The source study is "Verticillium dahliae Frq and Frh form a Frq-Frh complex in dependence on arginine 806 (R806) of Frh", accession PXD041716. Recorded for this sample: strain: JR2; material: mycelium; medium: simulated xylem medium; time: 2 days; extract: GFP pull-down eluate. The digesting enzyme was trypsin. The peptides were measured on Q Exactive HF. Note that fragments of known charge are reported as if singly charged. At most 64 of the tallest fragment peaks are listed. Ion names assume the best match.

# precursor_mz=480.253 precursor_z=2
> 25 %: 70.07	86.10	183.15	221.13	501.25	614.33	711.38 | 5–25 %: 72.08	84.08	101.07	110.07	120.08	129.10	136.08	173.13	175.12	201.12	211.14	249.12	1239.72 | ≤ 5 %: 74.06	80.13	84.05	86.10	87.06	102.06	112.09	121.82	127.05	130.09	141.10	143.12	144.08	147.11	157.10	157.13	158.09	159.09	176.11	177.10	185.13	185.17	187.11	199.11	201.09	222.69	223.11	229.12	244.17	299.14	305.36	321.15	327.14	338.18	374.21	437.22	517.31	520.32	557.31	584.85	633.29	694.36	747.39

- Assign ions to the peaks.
  175.12 (y(1)) | 338.18 (y(2)) | 501.25 (y(3)) | 614.33 (y(4)) | 711.38 (y(5)) | 249.12 (b(2)) | 158.09 (y(1)-NH3) | 321.15 (y(2)-NH3) | 694.36 (y(5)-NH3) | 74.06 (a(1)) | 221.13 (a(2)) | 183.15 (internal-PL-CO) | 211.14 (internal-PL) | 299.14 (internal-YY-CO) | 327.14 (internal-YY) | 374.21 (internal-PLY) | 70.07 (Imm-P) | 86.10 (Imm-L/I) | 112.09 (Imm-R-NH3) | 120.08 (Imm-F) | 136.08 (Imm-Y)

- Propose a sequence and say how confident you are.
  1) TFPLYYR - 0.99

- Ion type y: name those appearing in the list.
  y1, y2, y3, y4 and y5.

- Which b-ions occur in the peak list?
  b2.